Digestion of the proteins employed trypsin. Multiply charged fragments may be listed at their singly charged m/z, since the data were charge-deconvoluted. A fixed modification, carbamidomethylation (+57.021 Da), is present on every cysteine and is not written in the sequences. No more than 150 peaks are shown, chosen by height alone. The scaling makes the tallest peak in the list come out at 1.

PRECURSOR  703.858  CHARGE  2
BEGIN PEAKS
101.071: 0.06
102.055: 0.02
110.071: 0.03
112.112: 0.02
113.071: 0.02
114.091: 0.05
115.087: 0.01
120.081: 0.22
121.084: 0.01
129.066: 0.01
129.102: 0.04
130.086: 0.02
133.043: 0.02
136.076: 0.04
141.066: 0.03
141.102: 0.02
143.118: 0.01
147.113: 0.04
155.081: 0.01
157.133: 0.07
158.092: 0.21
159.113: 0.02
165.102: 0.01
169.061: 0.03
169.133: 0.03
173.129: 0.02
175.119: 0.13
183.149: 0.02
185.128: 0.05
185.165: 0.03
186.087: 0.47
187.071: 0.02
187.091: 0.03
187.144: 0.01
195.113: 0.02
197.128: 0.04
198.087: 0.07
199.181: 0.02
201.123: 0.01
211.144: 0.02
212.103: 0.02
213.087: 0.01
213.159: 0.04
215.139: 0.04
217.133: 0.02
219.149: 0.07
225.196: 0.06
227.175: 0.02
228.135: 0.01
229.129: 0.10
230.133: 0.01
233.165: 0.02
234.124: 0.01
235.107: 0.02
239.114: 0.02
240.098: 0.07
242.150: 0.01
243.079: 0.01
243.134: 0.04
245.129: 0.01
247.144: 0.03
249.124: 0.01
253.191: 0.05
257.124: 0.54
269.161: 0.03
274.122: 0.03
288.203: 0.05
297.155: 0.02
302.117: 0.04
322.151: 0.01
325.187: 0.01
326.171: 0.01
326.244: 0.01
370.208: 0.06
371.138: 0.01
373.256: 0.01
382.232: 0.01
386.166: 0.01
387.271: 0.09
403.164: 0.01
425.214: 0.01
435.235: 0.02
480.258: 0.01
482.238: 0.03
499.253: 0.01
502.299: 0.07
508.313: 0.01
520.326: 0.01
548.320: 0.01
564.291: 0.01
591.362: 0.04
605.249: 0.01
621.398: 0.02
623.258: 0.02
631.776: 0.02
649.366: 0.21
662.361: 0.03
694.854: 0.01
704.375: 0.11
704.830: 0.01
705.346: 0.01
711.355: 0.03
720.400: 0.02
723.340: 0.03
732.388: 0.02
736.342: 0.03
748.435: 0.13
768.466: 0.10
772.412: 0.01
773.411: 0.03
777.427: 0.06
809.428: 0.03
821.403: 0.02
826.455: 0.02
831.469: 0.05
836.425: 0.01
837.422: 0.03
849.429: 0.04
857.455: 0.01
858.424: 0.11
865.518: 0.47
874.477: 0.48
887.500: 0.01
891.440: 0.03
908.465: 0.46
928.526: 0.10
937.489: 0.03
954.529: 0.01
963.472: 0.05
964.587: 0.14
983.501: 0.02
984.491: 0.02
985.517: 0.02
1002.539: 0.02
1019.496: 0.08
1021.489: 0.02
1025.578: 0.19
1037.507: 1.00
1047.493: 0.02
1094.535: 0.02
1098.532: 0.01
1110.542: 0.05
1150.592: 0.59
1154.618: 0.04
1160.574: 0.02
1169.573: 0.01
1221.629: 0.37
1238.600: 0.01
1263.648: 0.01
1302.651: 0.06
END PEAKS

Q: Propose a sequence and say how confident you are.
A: {"NAAIECVFDVIR": "99%"}

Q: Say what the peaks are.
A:
* 102.055 = immonium E
* 120.081 = immonium F
* 121.084 = immonium F+i
* 133.043 = immonium C(cam)
* 157.133 = internal AI-CO
* 158.092 = a2
* 169.061 = b2-NH3
* 175.119 = y1
* 185.128 = internal AI
* 185.165 = internal VI-CO
* 186.087 = b2
* 187.091 = b2+i
* 213.159 = internal VI
* 215.139 = internal IE-CO
* 219.149 = internal VF-CO
* 229.129 = a3
* 230.133 = a3+i
* 239.114 = b3-H2O
* 240.098 = b3-NH3
* 243.134 = internal IE
* 247.144 = internal VF
* 257.124 = b3
* 288.203 = y2
* 370.208 = b4
* 387.271 = y3
* 403.164 = internal IEC
* 499.253 = b5
* 502.299 = y4
* 649.366 = y5
* 694.854 = prec-H2O^2
* 748.435 = y6
* 891.440 = y7-NH3
* 908.465 = y7
* 1019.496 = y8-H2O
* 1037.507 = y8
* 1150.592 = y9
* 1221.629 = y10